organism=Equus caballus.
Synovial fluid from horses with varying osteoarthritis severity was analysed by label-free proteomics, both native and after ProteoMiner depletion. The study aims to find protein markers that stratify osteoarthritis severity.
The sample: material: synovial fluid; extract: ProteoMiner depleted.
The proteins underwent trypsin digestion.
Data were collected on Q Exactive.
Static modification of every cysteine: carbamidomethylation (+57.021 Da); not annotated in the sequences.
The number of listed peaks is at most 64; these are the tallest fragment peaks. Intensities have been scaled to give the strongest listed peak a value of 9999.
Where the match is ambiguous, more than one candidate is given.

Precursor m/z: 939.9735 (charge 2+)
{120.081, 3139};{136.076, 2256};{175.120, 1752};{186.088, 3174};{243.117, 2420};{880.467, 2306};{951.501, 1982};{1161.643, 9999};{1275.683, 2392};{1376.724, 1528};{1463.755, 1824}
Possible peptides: {"GQETSTNPIASIFAWTR": "99%"}
Modifications: none
Precursor mass error: +2.8 ppm
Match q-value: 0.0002
Protein match: isocitrate dehydrogenase (NADP(+)) (IDH1, A0A9L0TM63)
Protein positions: 549-565
Protein's organism: Equus caballus
Order not shown by the fragments: G1-Q2, E3-T4, P8-I9, S11-T16
Fragment annotation:
- 175.120: y1
- 880.467: y7
- 951.501: y8
- 1161.643: y10
- 1275.683: y11
- 1376.724: y12
- 1463.755: y13
- 186.088: b2
- 120.081: immonium F